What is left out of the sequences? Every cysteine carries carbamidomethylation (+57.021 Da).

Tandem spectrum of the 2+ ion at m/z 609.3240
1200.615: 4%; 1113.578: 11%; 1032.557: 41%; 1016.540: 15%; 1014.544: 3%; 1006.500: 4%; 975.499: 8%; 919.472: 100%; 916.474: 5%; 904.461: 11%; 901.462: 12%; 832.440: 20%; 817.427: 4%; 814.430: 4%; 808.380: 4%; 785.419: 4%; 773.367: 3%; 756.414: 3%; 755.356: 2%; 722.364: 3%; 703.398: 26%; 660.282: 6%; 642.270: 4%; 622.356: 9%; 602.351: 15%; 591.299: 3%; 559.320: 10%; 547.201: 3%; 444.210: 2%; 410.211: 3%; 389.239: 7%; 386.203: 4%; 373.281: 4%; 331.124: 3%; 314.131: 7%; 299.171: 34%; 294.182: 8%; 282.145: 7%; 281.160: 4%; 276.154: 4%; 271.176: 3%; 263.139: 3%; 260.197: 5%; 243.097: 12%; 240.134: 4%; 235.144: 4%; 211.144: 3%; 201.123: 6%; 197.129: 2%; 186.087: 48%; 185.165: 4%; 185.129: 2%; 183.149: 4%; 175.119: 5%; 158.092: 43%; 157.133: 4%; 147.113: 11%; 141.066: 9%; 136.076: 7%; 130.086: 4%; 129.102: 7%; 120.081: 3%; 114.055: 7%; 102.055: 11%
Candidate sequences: no reliable match
Observed mass: 1216.633 Da

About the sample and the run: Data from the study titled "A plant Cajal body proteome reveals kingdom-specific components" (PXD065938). The biological source of the sample is Nicotiana benthamiana. Conditions of this sample: material: leaf nuclear fractions and isolated Cajal bodies; extract: fluorescence-activated sorted nuclei and particles, crosslink reversed; method: label-free, Orbitrap Exploris 480, top20 HCD; pooled peak list. Digestion enzyme: trypsin. Note that fragments of known charge are reported as if singly charged.